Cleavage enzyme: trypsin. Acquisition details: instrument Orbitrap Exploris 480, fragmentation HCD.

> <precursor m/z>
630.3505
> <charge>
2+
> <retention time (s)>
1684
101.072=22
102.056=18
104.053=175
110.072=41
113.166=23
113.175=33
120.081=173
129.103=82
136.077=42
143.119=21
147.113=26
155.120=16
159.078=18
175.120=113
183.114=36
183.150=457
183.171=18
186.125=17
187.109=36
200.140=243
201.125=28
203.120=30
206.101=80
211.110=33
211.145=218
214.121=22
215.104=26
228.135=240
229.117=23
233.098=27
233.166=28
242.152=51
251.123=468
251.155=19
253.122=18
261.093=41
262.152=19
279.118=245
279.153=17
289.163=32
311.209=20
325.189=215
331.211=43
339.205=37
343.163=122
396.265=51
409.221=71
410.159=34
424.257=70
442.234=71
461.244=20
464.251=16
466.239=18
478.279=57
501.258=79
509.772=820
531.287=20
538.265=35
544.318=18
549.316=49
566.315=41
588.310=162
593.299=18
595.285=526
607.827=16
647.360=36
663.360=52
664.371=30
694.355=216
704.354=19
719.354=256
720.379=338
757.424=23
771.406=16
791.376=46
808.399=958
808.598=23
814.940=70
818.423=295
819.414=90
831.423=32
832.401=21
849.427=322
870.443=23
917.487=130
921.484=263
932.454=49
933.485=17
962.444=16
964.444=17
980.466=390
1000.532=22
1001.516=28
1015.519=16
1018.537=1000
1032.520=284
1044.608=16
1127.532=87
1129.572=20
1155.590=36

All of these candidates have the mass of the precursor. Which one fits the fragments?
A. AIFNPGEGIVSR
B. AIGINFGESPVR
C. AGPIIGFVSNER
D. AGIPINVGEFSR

D fits best.

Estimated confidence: 90%
Fragment matches:
| m/z | ion |
|---|---|
| 175.12 | y(1) |
| 262.15 | y(2) |
| 409.22 | y(3) |
| 538.27 | y(4) |
| 595.29 | y(5) |
| 694.36 | y(6) |
| 808.40 | y(7) |
| 921.48 | y(8) |
| 461.24 | y(8)++ |
| 1018.54 | y(9) |
| 509.77 | y(9)++ |
| 566.32 | y(10)++ |
| 242.15 | b(3) |
| 339.21 | b(4) |
| 791.38 | y(7)-NH3 |
| 1000.53 | y(9)-H2O |
| 1001.52 | y(9)-NH3 |
| 501.26 | y(9)-NH3++ |
| 101.07 | a(2) |
| 311.21 | a(4) |
| 183.15 | int. IP-CO |
| 186.13 | int. NV-CO |
| 200.14 | int. IN-CO |
| 211.15 | int. IP |
| 214.12 | int. NV |
| 228.14 | int. IN |
| 325.19 | int. PIN |
| 424.26 | int. PINV |
| 102.06 | immonium E |
| 120.08 | immonium F |
Apparently also in the isolation window: MFMEGNAFGVR, charge 2, m/z 629.79; its peaks: b(2) 279.12, y(3) 331.21, b(3) 410.16, y(4) 478.28, y(5) 549.32, y(6) 663.36, y(7) 720.38, y(8) 849.43, y(9) 980.47, y(10) 1127.53